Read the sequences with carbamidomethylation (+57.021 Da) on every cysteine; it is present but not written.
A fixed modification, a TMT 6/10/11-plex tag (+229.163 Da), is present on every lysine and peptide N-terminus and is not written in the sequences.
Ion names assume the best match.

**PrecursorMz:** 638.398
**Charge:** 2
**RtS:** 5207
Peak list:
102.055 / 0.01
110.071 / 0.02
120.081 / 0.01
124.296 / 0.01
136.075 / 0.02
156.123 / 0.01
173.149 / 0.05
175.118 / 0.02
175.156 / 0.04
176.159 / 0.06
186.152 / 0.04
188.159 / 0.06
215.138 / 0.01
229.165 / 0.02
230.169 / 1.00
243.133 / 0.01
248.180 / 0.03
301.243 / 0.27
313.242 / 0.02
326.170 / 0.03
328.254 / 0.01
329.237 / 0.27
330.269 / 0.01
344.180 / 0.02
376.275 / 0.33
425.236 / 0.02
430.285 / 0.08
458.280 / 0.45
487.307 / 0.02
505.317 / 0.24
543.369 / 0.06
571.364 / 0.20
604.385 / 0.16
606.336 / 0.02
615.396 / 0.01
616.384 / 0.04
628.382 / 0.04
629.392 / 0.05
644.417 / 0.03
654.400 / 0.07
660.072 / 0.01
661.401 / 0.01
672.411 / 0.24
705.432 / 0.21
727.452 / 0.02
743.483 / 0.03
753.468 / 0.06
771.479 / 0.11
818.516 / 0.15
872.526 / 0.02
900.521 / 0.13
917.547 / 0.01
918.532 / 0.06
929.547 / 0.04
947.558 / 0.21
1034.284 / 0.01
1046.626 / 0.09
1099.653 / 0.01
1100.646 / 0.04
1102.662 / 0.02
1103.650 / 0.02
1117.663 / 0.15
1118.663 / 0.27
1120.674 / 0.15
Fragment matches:
y1 +K	376.275
y2 +E	505.317
y3 +V	604.385
y4 +T	705.432
y5 +L	818.516
y6 +E	947.558
b1 +V	329.237
b2 +E	458.280
b3 +L	571.364
b4 +T	672.411
b5 +V	771.479
b6 +E	900.521
y2-H2O	487.307
y6-H2O	929.547
b4-H2O	654.400
b5-H2O	753.468
a1	301.243
a2	430.285
a3	543.369
a4	644.417
a5	743.483
a6	872.526
p-H2O++	629.392
int. LT	215.138
int. EL	243.133
int. ELT-H2O	326.170
int. ELT	344.180
imm. E	102.055
cleaved tag	230.169
Best match: VELTVEK (80%) or VEITVEK (20%)

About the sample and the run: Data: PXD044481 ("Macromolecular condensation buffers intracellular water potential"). The sample under study is from Mus musculus. Conditions of this sample: material: primary lung fibroblasts; tmt channels: control, hypoosmotic, hyperosmotic, low temperature, high temperature (duplicates) mixed in one run. Digestion was done with trypsin. Mass spectrometer: Q Exactive. Fragmentation method: HCD.